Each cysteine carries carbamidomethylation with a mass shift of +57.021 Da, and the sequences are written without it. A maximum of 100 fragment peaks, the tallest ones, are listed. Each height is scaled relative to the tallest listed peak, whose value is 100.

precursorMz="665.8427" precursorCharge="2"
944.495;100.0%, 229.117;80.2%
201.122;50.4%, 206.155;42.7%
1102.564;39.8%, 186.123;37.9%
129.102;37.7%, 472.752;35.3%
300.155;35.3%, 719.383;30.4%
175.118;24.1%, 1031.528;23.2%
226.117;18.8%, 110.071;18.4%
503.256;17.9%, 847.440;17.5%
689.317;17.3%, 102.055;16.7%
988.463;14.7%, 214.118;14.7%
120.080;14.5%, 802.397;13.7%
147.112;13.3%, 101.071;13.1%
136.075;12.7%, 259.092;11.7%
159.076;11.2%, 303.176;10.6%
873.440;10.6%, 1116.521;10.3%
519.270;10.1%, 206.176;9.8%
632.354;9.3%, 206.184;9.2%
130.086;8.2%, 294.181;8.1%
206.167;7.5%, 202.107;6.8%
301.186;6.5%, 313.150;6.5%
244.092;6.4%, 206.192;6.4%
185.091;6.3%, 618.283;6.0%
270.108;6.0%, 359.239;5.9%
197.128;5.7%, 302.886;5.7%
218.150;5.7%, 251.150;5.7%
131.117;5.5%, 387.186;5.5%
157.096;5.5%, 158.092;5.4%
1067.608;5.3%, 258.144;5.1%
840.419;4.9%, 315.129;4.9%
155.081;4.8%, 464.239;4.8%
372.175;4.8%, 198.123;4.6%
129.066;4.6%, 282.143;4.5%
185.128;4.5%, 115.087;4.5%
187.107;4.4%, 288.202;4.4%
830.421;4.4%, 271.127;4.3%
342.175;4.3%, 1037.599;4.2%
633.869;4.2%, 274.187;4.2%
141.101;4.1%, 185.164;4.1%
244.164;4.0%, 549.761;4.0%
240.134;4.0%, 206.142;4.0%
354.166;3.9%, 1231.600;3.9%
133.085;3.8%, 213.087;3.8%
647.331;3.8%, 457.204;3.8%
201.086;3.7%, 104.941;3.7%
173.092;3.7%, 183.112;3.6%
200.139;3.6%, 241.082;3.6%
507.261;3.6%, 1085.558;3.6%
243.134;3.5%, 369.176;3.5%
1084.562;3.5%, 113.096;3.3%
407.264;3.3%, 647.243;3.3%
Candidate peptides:
1. VT(+27.99)ASPQSLCALR	about even
2. (+27.99)-VTASPQSLCALR	less likely
Too few site-determining ions to place the modification firmly.
Matched peaks for the leading candidate: imm. Q 101.071; internal-SP-CO 157.096; y1-NH3 158.092; internal-AS 159.076; internal-T(+27.99)A-CO 173.092; y1 175.118; internal-SP 185.091; internal-AL 185.128; internal-PQ-CO 198.123; internal-T(+27.99)A 201.086; a2 201.122; internal-PQ 226.117; b2 229.117; b3-H2O 282.143; y2 288.202; b3 300.155; internal-SPQ 313.150; y3 359.239; b4-H2O 369.176; b4 387.186; y8-NH3++ 464.239; y8++ 472.752; y9-H2O++ 507.261; y4 519.270; y5 632.354; y6 719.383; y7-NH3 830.421; y7 847.440; y8 944.495; y9 1031.528; y10-H2O 1084.562; y10-H2O M+1 1085.558; y10 1102.564; y11 1231.600

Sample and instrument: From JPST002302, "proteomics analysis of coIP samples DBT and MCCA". The sample material stems from Mus musculus. Sample details: treatment: anti-DBT antibody pull-down. Protease used: trypsin. Fragment spectra were generated by HCD and measured on Q Exactive.